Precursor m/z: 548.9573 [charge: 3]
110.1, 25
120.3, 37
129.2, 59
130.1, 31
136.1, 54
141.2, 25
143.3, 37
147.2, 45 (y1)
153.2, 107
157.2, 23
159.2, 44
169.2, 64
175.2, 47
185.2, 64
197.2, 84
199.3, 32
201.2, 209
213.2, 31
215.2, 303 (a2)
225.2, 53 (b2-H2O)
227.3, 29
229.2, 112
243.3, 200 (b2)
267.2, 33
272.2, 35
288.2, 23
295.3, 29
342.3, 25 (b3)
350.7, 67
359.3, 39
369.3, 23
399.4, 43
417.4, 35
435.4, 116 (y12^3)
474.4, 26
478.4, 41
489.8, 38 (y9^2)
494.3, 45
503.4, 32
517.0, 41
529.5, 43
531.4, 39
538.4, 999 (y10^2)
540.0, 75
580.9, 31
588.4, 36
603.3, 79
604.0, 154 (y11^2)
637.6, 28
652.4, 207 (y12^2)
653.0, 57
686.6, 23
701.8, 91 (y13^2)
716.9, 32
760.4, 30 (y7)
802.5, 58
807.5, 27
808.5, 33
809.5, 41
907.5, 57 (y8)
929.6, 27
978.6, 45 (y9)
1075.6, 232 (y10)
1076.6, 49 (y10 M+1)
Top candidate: EIVPMPAFTRPAGMK
Certainty: 0.99
Mods: none | Chemical formula: C74H121N19O19S2 | Calculated monoisotopic mass: 1643.8528 Da | Share of listed intensity explained: 54% | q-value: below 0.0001

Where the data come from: The biological source of the sample is Salmonella phage SPN3US. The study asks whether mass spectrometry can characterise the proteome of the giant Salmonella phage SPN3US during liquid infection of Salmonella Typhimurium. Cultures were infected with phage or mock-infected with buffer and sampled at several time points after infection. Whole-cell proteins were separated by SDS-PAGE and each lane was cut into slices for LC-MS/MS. Recorded for this sample: material: cells; medium: M9CA medium with glucose. Protein cleavage by trypsin. Spectra from Orbitrap Fusion Lumos. Fragment tolerance: 0.5 m/z.